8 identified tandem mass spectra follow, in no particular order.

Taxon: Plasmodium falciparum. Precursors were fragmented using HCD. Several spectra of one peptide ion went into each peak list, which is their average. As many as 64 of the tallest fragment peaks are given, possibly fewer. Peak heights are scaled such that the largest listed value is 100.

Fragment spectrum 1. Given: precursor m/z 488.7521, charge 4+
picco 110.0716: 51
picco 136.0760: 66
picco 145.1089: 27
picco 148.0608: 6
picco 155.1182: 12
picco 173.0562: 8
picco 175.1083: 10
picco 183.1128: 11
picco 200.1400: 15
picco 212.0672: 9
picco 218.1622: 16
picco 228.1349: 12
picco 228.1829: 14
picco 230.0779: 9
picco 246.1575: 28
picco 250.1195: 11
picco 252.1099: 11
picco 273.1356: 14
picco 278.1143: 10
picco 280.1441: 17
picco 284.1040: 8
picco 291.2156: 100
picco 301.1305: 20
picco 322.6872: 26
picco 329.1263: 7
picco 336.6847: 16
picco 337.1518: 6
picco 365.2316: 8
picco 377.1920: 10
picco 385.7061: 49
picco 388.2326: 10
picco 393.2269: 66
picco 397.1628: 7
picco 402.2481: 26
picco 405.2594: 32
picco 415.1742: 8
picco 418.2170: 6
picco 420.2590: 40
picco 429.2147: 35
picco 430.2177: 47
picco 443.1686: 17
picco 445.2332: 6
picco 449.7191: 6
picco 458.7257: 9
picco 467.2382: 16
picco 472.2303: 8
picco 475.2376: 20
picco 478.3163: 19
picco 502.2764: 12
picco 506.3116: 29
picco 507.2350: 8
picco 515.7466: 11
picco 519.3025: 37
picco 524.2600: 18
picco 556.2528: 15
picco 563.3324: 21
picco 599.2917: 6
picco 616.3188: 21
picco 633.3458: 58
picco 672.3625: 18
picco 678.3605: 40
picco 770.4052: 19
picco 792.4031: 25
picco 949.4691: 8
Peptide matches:
* [+144.1021]-TFLGDNLNYHNNNK[+144.1021], confident, 99%
Assigned peaks:
picco 110.0716: 51 imm(H)
picco 136.0760: 66 imm(Y)
picco 145.1089: 27 tag ion
picco 148.0608: 6 ?
picco 155.1182: 12 ?
picco 173.0562: 8 internal GD
picco 175.1083: 10 ?
picco 183.1128: 11 ?
picco 200.1400: 15 internal NL-CO
picco 212.0672: 9 ?
picco 218.1622: 16 a1
picco 228.1349: 12 internal NL
picco 228.1829: 14 ?
picco 230.0779: 9 internal DN
picco 246.1575: 28 b1
picco 250.1195: 11 internal NY-CO
picco 252.1099: 11 internal HN
picco 273.1356: 14 internal YH-CO
picco 278.1143: 10 internal NY
picco 280.1441: 17 ?
picco 284.1040: 8 ?
picco 291.2156: 100 y1
picco 301.1305: 20 internal YH
picco 322.6872: 26 ?
picco 329.1263: 7 ?
picco 336.6847: 16 ?
picco 337.1518: 6 ?
picco 365.2316: 8 a2
picco 377.1920: 10 y5-NH3++
picco 385.7061: 49 y5++
picco 388.2326: 10 y2-NH3
picco 393.2269: 66 b2
picco 397.1628: 7 ?
picco 402.2481: 26 ?
picco 405.2594: 32 y2
picco 415.1742: 8 internal NYH
picco 418.2170: 6 ?
picco 420.2590: 40 ?
picco 429.2147: 35 ?
picco 430.2177: 47 ?
picco 443.1686: 17 ?
picco 445.2332: 6 ?
picco 449.7191: 6 ?
picco 458.7257: 9 y6-NH3++
picco 467.2382: 16 y6++
picco 472.2303: 8 ?
picco 475.2376: 20 ?
picco 478.3163: 19 a3
picco 502.2764: 12 y3-NH3
picco 506.3116: 29 b3
picco 507.2350: 8 ?
picco 515.7466: 11 y7-NH3++
picco 519.3025: 37 y3
picco 524.2600: 18 y7++
picco 556.2528: 15 ?
picco 563.3324: 21 b4
picco 599.2917: 6 ?
picco 616.3188: 21 y4-NH3
picco 633.3458: 58 y4
picco 672.3625: 18 ?
picco 678.3605: 40 b5
picco 770.4052: 19 y5
picco 792.4031: 25 b6
picco 949.4691: 8 ?

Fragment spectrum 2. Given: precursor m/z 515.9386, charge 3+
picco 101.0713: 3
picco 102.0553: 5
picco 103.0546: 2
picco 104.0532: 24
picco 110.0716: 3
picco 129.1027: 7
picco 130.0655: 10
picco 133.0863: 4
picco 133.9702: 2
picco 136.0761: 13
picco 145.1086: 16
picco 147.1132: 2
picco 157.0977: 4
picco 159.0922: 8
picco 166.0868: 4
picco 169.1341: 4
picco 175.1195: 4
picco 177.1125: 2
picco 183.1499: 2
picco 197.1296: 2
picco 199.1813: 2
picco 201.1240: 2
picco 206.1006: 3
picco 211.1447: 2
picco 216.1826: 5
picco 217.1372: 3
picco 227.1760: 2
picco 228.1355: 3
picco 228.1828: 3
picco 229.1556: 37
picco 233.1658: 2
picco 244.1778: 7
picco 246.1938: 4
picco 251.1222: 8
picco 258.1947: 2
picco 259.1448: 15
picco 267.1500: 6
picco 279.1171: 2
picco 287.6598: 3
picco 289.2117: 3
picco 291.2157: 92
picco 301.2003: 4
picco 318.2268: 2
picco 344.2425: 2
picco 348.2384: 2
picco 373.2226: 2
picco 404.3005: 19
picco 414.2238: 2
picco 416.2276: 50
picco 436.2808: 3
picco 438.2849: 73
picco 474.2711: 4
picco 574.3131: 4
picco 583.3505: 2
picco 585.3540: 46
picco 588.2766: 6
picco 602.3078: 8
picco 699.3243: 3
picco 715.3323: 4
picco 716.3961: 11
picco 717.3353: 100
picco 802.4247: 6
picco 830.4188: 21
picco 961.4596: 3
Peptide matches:
* [+144.1021]-VGDWDLMFFK[+144.1021], confident, 99%
Assigned peaks:
picco 101.0713: 3 ?
picco 102.0553: 5 ?
picco 103.0546: 2 ?
picco 104.0532: 24 imm(M)
picco 110.0716: 3 ?
picco 129.1027: 7 ?
picco 130.0655: 10 ?
picco 133.0863: 4 ?
picco 133.9702: 2 ?
picco 136.0761: 13 ?
picco 145.1086: 16 tag ion
picco 147.1132: 2 ?
picco 157.0977: 4 ?
picco 159.0922: 8 imm(W)
picco 166.0868: 4 ?
picco 169.1341: 4 ?
picco 175.1195: 4 ?
picco 177.1125: 2 ?
picco 183.1499: 2 ?
picco 197.1296: 2 ?
picco 199.1813: 2 ?
picco 201.1240: 2 ?
picco 206.1006: 3 ?
picco 211.1447: 2 ?
picco 216.1826: 5 a1
picco 217.1372: 3 ?
picco 227.1760: 2 ?
picco 228.1355: 3 ?
picco 228.1828: 3 ?
picco 229.1556: 37 ?
picco 233.1658: 2 ?
picco 244.1778: 7 b1
picco 246.1938: 4 ?
picco 251.1222: 8 internal MF-CO
picco 258.1947: 2 ?
picco 259.1448: 15 ?
picco 267.1500: 6 ?
picco 279.1171: 2 internal MF
picco 287.6598: 3 ?
picco 289.2117: 3 ?
picco 291.2157: 92 y1
picco 301.2003: 4 b2
picco 318.2268: 2 ?
picco 344.2425: 2 ?
picco 348.2384: 2 ?
picco 373.2226: 2 ?
picco 404.3005: 19 ?
picco 414.2238: 2 ?
picco 416.2276: 50 b3
picco 436.2808: 3 ?
picco 438.2849: 73 y2
picco 474.2711: 4 ?
picco 574.3131: 4 a4
picco 583.3505: 2 ?
picco 585.3540: 46 y3
picco 588.2766: 6 ?
picco 602.3078: 8 b4
picco 699.3243: 3 b5-H2O
picco 715.3323: 4 ?
picco 716.3961: 11 y4
picco 717.3353: 100 b5
picco 802.4247: 6 a6
picco 830.4188: 21 b6
picco 961.4596: 3 b7

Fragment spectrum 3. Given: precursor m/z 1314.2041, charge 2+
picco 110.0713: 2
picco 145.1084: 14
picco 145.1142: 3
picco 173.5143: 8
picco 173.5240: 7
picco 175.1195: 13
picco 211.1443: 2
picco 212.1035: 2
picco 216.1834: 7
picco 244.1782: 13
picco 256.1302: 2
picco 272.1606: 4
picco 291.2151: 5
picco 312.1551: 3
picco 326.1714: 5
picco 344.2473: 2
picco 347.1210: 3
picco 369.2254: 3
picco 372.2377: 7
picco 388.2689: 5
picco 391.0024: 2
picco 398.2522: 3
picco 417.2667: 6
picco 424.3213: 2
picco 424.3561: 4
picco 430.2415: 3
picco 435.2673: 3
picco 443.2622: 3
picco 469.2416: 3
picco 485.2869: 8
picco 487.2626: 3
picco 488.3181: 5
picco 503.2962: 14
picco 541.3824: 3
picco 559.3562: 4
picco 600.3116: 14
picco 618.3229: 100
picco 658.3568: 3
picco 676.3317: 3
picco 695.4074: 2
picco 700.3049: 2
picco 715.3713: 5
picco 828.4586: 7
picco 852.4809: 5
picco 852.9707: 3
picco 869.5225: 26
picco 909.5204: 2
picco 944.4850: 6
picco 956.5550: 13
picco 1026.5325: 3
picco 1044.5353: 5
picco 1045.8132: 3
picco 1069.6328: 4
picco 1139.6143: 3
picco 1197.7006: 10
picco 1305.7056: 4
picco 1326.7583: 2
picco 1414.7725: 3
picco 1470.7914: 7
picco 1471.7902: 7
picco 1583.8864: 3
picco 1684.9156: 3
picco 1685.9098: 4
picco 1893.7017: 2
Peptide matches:
* [+144.1021]-VTASDPLDTLGSEGALSPGGVASLLR, confident, 99%
Assigned peaks:
picco 110.0713: 2 ?
picco 145.1084: 14 tag ion
picco 145.1142: 3 ?
picco 173.5143: 8 ?
picco 173.5240: 7 ?
picco 175.1195: 13 y1
picco 211.1443: 2 internal PL
picco 212.1035: 2 internal PGG
picco 216.1834: 7 a1
picco 244.1782: 13 b1
picco 256.1302: 2 ?
picco 272.1606: 4 internal TLG
picco 291.2151: 5 ?
picco 312.1551: 3 ?
picco 326.1714: 5 internal DPL
picco 344.2473: 2 ?
picco 347.1210: 3 ?
picco 369.2254: 3 ?
picco 372.2377: 7 ?
picco 388.2689: 5 a3
picco 391.0024: 2 ?
picco 398.2522: 3 b3-H2O
picco 417.2667: 6 ?
picco 424.3213: 2 ?
picco 424.3561: 4 ?
picco 430.2415: 3 ?
picco 435.2673: 3 ?
picco 443.2622: 3 ?
picco 469.2416: 3 internal PGGVAS
picco 485.2869: 8 b4-H2O
picco 487.2626: 3 ?
picco 488.3181: 5 y4
picco 503.2962: 14 b4
picco 541.3824: 3 ?
picco 559.3562: 4 y5
picco 600.3116: 14 b5-H2O
picco 618.3229: 100 b5
picco 658.3568: 3 ?
picco 676.3317: 3 ?
picco 695.4074: 2 ?
picco 700.3049: 2 ?
picco 715.3713: 5 b6
picco 828.4586: 7 b7
picco 852.4809: 5 ?
picco 852.9707: 3 ?
picco 869.5225: 26 y9
picco 909.5204: 2 ?
picco 944.4850: 6 ?
picco 956.5550: 13 y10
picco 1026.5325: 3 b9-H2O
picco 1044.5353: 5 b9
picco 1045.8132: 3 ?
picco 1069.6328: 4 y11
picco 1139.6143: 3 b10-H2O
picco 1197.7006: 10 y13
picco 1305.7056: 4 parent-NH3++
picco 1326.7583: 2 ?
picco 1414.7725: 3 ?
picco 1470.7914: 7 y16
picco 1471.7902: 7 y16 iso1
picco 1583.8864: 3 y17
picco 1684.9156: 3 y18
picco 1685.9098: 4 y18 iso1
picco 1893.7017: 2 ?

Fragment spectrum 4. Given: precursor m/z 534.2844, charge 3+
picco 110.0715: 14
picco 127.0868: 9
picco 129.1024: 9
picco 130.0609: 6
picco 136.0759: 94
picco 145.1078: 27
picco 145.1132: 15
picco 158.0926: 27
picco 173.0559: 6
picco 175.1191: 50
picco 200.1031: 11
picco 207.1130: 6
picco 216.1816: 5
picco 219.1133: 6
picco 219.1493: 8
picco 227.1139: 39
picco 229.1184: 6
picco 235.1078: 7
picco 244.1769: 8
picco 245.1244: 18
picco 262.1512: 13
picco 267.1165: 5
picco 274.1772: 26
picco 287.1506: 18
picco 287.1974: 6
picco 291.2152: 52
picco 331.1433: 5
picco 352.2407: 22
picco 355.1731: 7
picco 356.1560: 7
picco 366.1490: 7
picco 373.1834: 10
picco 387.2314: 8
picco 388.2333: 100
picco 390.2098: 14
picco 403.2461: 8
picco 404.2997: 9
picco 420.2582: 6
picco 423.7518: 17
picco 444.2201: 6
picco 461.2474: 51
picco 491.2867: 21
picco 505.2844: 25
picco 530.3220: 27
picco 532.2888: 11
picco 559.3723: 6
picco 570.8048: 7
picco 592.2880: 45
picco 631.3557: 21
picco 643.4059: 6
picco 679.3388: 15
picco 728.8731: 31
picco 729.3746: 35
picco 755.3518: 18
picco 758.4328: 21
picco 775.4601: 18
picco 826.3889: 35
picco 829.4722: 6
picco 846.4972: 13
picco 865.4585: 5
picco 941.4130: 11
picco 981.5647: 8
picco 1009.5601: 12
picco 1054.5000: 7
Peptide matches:
* [+144.1021]-VFRIDAYMAQSR, confident, 99%
Assigned peaks:
picco 110.0715: 14 ?
picco 127.0868: 9 ?
picco 129.1024: 9 ?
picco 130.0609: 6 ?
picco 136.0759: 94 imm(Y)
picco 145.1078: 27 tag ion
picco 145.1132: 15 ?
picco 158.0926: 27 y1-NH3
picco 173.0559: 6 ?
picco 175.1191: 50 y1
picco 200.1031: 11 internal AQ
picco 207.1130: 6 internal AY-CO
picco 216.1816: 5 a1
picco 219.1133: 6 ?
picco 219.1493: 8 ?
picco 227.1139: 39 ?
picco 229.1184: 6 internal ID
picco 235.1078: 7 internal AY
picco 244.1769: 8 b1
picco 245.1244: 18 y2-NH3
picco 262.1512: 13 y2
picco 267.1165: 5 ?
picco 274.1772: 26 b3++
picco 287.1506: 18 ?
picco 287.1974: 6 ?
picco 291.2152: 52 ?
picco 331.1433: 5 internal MAQ
picco 352.2407: 22 ?
picco 355.1731: 7 ?
picco 356.1560: 7 ?
picco 366.1490: 7 internal AYM
picco 373.1834: 10 y3-NH3
picco 387.2314: 8 ?
picco 388.2333: 100 b5++
picco 390.2098: 14 y3
picco 403.2461: 8 ?
picco 404.2997: 9 ?
picco 420.2582: 6 ?
picco 423.7518: 17 b6++
picco 444.2201: 6 y4-NH3
picco 461.2474: 51 y4
picco 491.2867: 21 ?
picco 505.2844: 25 b7++
picco 530.3220: 27 b3-NH3
picco 532.2888: 11 internal FRID
picco 559.3723: 6 ?
picco 570.8048: 7 b8++
picco 592.2880: 45 y5
picco 631.3557: 21 ?
picco 643.4059: 6 b4-NH3
picco 679.3388: 15 y11++
picco 728.8731: 31 ?
picco 729.3746: 35 ?
picco 755.3518: 18 y6
picco 758.4328: 21 b5-NH3
picco 775.4601: 18 b5
picco 826.3889: 35 y7
picco 829.4722: 6 b6-NH3
picco 846.4972: 13 b6
picco 865.4585: 5 ?
picco 941.4130: 11 y8
picco 981.5647: 8 a7
picco 1009.5601: 12 b7
picco 1054.5000: 7 y9

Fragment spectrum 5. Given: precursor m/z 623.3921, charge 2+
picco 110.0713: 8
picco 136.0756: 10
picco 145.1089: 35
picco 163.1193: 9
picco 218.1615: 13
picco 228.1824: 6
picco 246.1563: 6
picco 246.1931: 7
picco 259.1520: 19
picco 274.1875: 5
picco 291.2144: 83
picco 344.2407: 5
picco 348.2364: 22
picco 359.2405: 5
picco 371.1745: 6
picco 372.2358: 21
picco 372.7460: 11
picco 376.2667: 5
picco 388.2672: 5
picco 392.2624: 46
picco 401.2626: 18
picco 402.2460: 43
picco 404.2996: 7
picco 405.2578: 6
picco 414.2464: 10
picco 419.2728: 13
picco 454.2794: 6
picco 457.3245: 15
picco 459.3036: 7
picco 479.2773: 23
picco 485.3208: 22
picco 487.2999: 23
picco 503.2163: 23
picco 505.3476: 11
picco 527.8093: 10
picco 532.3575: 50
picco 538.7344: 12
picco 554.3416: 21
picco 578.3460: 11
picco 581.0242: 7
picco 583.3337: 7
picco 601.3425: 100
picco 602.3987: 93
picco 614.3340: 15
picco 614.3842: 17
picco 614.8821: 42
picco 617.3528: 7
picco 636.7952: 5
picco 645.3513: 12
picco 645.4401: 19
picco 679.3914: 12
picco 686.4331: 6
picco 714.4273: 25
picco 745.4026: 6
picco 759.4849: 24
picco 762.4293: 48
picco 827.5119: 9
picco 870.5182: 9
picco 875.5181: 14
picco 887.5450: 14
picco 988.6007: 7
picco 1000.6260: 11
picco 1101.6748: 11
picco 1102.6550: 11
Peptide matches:
* [+144.1021]-TIQNIIQK[+144.1021], confident, 99%
Assigned peaks:
picco 110.0713: 8 ?
picco 136.0756: 10 ?
picco 145.1089: 35 tag ion
picco 163.1193: 9 ?
picco 218.1615: 13 a1
picco 228.1824: 6 ?
picco 246.1563: 6 b1
picco 246.1931: 7 ?
picco 259.1520: 19 ?
picco 274.1875: 5 y1-NH3
picco 291.2144: 83 y1
picco 344.2407: 5 ?
picco 348.2364: 22 ?
picco 359.2405: 5 b2
picco 371.1745: 6 ?
picco 372.2358: 21 ?
picco 372.7460: 11 ?
picco 376.2667: 5 ?
picco 388.2672: 5 ?
picco 392.2624: 46 ?
picco 401.2626: 18 y2-H2O
picco 402.2460: 43 y2-NH3
picco 404.2996: 7 ?
picco 405.2578: 6 ?
picco 414.2464: 10 ?
picco 419.2728: 13 y2
picco 454.2794: 6 ?
picco 457.3245: 15 ?
picco 459.3036: 7 a3
picco 479.2773: 23 ?
picco 485.3208: 22 ?
picco 487.2999: 23 b3
picco 503.2163: 23 ?
picco 505.3476: 11 ?
picco 527.8093: 10 ?
picco 532.3575: 50 y3
picco 538.7344: 12 ?
picco 554.3416: 21 ?
picco 578.3460: 11 ?
picco 581.0242: 7 ?
picco 583.3337: 7 b4-H2O
picco 601.3425: 100 b4
picco 602.3987: 93 ?
picco 614.3340: 15 ?
picco 614.3842: 17 parent-H2O++
picco 614.8821: 42 parent-NH3++
picco 617.3528: 7 ?
picco 636.7952: 5 ?
picco 645.3513: 12 ?
picco 645.4401: 19 y4
picco 679.3914: 12 ?
picco 686.4331: 6 a5
picco 714.4273: 25 b5
picco 745.4026: 6 ?
picco 759.4849: 24 y5
picco 762.4293: 48 ?
picco 827.5119: 9 b6
picco 870.5182: 9 y6-NH3
picco 875.5181: 14 ?
picco 887.5450: 14 y6
picco 988.6007: 7 ?
picco 1000.6260: 11 y7
picco 1101.6748: 11 ?
picco 1102.6550: 11 ?

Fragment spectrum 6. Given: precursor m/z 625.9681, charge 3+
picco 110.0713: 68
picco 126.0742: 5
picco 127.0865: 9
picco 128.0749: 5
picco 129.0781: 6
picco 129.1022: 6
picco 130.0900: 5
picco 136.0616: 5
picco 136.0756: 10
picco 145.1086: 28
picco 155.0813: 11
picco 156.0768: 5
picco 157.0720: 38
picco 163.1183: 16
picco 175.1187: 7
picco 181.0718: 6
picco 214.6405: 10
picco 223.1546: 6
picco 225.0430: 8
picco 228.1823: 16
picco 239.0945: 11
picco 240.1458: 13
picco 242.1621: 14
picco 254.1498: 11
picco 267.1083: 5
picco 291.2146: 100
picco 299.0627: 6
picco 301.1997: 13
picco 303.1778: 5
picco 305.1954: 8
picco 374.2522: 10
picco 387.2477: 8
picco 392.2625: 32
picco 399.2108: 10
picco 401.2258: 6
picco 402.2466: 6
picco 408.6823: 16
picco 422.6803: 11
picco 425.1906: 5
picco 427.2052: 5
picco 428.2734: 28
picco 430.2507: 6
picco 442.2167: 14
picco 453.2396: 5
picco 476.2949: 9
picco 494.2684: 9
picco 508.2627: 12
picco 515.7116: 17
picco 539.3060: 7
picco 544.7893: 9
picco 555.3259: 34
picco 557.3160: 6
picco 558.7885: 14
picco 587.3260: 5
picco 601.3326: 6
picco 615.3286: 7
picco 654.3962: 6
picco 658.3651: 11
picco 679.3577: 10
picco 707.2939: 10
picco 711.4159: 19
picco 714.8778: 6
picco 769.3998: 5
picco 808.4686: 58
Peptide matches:
* [+144.1021]-W[+15.9949]EC[+57.0215]AHADIEQGQK[+144.1021], fairly confident, 90%
Assigned peaks:
picco 110.0713: 68 imm(H)
picco 126.0742: 5 ?
picco 127.0865: 9 ?
picco 128.0749: 5 ?
picco 129.0781: 6 ?
picco 129.1022: 6 ?
picco 130.0900: 5 ?
picco 136.0616: 5 ?
picco 136.0756: 10 ?
picco 145.1086: 28 tag ion
picco 155.0813: 11 ?
picco 156.0768: 5 ?
picco 157.0720: 38 ?
picco 163.1183: 16 ?
picco 175.1187: 7 ?
picco 181.0718: 6 ?
picco 214.6405: 10 ?
picco 223.1546: 6 ?
picco 225.0430: 8 ?
picco 228.1823: 16 ?
picco 239.0945: 11 ?
picco 240.1458: 13 ?
picco 242.1621: 14 ?
picco 254.1498: 11 ?
picco 267.1083: 5 ?
picco 291.2146: 100 y1
picco 299.0627: 6 ?
picco 301.1997: 13 ?
picco 303.1778: 5 ?
picco 305.1954: 8 ?
picco 374.2522: 10 ?
picco 387.2477: 8 ?
picco 392.2625: 32 ?
picco 399.2108: 10 ?
picco 401.2258: 6 ?
picco 402.2466: 6 y2-NH3
picco 408.6823: 16 ?
picco 422.6803: 11 b5++
picco 425.1906: 5 ?
picco 427.2052: 5 ?
picco 428.2734: 28 ?
picco 430.2507: 6 ?
picco 442.2167: 14 ?
picco 453.2396: 5 ?
picco 476.2949: 9 y3
picco 494.2684: 9 ?
picco 508.2627: 12 y8-NH3++
picco 515.7116: 17 b7++
picco 539.3060: 7 ?
picco 544.7893: 9 ?
picco 555.3259: 34 ?
picco 557.3160: 6 ?
picco 558.7885: 14 ?
picco 587.3260: 5 y4-NH3
picco 601.3326: 6 ?
picco 615.3286: 7 ?
picco 654.3962: 6 ?
picco 658.3651: 11 ?
picco 679.3577: 10 ?
picco 707.2939: 10 b4
picco 711.4159: 19 ?
picco 714.8778: 6 ?
picco 769.3998: 5 ?
picco 808.4686: 58 ?

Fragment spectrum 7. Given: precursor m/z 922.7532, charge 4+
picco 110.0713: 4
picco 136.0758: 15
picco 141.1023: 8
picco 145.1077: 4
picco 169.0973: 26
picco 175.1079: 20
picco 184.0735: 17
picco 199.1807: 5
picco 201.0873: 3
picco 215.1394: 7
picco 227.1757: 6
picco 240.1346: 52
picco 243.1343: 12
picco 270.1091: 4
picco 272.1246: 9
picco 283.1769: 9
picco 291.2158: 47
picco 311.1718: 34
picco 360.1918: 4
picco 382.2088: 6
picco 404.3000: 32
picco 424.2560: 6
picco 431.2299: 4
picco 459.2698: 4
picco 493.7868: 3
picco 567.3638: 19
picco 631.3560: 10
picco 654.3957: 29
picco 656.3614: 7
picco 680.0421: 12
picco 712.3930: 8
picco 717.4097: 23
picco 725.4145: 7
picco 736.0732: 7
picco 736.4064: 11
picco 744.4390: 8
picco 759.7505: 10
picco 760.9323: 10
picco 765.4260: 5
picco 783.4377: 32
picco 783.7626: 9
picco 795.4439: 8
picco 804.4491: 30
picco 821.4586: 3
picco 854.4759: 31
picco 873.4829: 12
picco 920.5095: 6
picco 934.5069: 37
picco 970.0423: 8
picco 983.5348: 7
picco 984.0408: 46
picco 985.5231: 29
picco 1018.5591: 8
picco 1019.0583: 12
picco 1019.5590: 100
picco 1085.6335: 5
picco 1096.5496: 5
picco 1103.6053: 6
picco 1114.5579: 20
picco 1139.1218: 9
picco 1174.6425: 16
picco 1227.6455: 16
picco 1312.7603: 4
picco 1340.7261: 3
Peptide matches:
* [+144.1021]-TVNTALEIVNLHASPYVAPAAAIIEMAESYLK[+144.1021], confident, 99%
Assigned peaks:
picco 110.0713: 4 imm(H)
picco 136.0758: 15 imm(Y)
picco 141.1023: 8 internal AP-CO
picco 145.1077: 4 tag ion
picco 169.0973: 26 internal AP
picco 175.1079: 20 ?
picco 184.0735: 17 ?
picco 199.1807: 5 internal II-CO
picco 201.0873: 3 internal AE
picco 215.1394: 7 internal LE-CO
picco 227.1757: 6 internal II
picco 240.1346: 52 internal APA
picco 243.1343: 12 internal LE
picco 270.1091: 4 ?
picco 272.1246: 9 ?
picco 283.1769: 9 ?
picco 291.2158: 47 y1
picco 311.1718: 34 internal APAA
picco 360.1918: 4 internal PYV
picco 382.2088: 6 ?
picco 404.3000: 32 y2
picco 424.2560: 6 internal PAAAI
picco 431.2299: 4 internal PYVA
picco 459.2698: 4 b3
picco 493.7868: 3 ?
picco 567.3638: 19 y3
picco 631.3560: 10 b5
picco 654.3957: 29 y4
picco 656.3614: 7 ?
picco 680.0421: 12 ?
picco 712.3930: 8 ?
picco 717.4097: 23 ?
picco 725.4145: 7 b12++
picco 736.0732: 7 ?
picco 736.4064: 11 ?
picco 744.4390: 8 b6
picco 759.7505: 10 ?
picco 760.9323: 10 b13++
picco 765.4260: 5 y5-H2O
picco 783.4377: 32 y5
picco 783.7626: 9 ?
picco 795.4439: 8 b14-H2O++
picco 804.4491: 30 b14++
picco 821.4586: 3 ?
picco 854.4759: 31 y6
picco 873.4829: 12 b7
picco 920.5095: 6 ?
picco 934.5069: 37 b16++
picco 970.0423: 8 ?
picco 983.5348: 7 y17-H2O++
picco 984.0408: 46 b17++
picco 985.5231: 29 y7
picco 1018.5591: 8 ?
picco 1019.0583: 12 ?
picco 1019.5590: 100 b18++
picco 1085.6335: 5 b9
picco 1096.5496: 5 y8-H2O
picco 1103.6053: 6 b20++
picco 1114.5579: 20 y8
picco 1139.1218: 9 b21++
picco 1174.6425: 16 b22++
picco 1227.6455: 16 y9
picco 1312.7603: 4 b11
picco 1340.7261: 3 y10

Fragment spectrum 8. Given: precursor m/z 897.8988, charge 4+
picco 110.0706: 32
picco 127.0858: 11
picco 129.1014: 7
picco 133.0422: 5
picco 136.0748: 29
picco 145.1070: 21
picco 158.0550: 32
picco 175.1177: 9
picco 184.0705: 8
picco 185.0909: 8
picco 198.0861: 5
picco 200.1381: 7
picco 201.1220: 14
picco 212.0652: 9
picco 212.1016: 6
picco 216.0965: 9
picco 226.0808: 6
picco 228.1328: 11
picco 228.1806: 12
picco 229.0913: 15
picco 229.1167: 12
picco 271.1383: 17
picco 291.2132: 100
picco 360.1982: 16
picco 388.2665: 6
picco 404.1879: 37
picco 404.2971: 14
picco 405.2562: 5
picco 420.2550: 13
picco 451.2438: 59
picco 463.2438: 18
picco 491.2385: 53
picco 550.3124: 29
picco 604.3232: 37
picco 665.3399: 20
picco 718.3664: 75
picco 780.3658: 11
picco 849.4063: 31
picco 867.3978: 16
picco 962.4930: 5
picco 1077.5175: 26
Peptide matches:
* [+144.1021]-TNMINMIDIMTTNNNHTC[+57.0215]DTNQSDDVC[+57.0215]K[+144.1021], fairly confident, 90%
Assigned peaks:
picco 110.0706: 32 imm(H)
picco 127.0858: 11 ?
picco 129.1014: 7 ?
picco 133.0422: 5 imm(C(cam))
picco 136.0748: 29 ?
picco 145.1070: 21 tag ion
picco 158.0550: 32 ?
picco 175.1177: 9 ?
picco 184.0705: 8 ?
picco 185.0909: 8 ?
picco 198.0861: 5 internal TN-H2O
picco 200.1381: 7 internal IN-CO
picco 201.1220: 14 internal ID-CO
picco 212.0652: 9 ?
picco 212.1016: 6 ?
picco 216.0965: 9 internal TN
picco 226.0808: 6 ?
picco 228.1328: 11 internal IN
picco 228.1806: 12 ?
picco 229.0913: 15 internal NN
picco 229.1167: 12 internal ID
picco 271.1383: 17 ?
picco 291.2132: 100 y1
picco 360.1982: 16 b2
picco 388.2665: 6 ?
picco 404.1879: 37 ?
picco 404.2971: 14 ?
picco 405.2562: 5 ?
picco 420.2550: 13 ?
picco 451.2438: 59 y2
picco 463.2438: 18 a3
picco 491.2385: 53 b3
picco 550.3124: 29 y3
picco 604.3232: 37 b4
picco 665.3399: 20 y4
picco 718.3664: 75 b5
picco 780.3658: 11 y5
picco 849.4063: 31 b6
picco 867.3978: 16 y6
picco 962.4930: 5 b7
picco 1077.5175: 26 b8